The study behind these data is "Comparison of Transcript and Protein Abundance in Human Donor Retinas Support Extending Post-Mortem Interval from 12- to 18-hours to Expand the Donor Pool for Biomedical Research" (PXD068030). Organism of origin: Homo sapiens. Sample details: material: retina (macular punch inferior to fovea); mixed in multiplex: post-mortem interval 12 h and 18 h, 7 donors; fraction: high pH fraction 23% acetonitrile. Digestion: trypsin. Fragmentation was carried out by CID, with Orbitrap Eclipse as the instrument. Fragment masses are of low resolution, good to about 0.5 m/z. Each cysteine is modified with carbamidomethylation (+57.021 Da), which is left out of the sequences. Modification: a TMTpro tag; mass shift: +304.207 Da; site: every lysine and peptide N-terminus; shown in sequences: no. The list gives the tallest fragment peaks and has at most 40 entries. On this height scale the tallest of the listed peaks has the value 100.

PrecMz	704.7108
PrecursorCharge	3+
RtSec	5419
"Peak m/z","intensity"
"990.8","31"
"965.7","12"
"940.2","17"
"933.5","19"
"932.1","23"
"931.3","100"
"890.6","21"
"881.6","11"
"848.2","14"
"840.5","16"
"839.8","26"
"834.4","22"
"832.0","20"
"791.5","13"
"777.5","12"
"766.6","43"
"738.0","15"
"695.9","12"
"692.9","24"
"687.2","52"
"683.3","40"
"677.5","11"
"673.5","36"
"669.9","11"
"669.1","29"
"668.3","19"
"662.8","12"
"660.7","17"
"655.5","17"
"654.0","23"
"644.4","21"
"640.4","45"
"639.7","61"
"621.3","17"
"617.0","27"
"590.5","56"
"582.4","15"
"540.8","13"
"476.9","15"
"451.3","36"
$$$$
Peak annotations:
777.5,y7
834.4,y8
933.5,y9
590.5,b9++
639.7,b10++
668.3,b11++
890.6,b15++
940.2,b16++
990.8,b17++
644.4,y6-H2O
881.6,b15-H2O++
931.3,b16-H2O++
Sequence: FTASAGIQVVGDDLTVTN
ID confidence: weak, 60%
Close rivals: something else, weak, 40%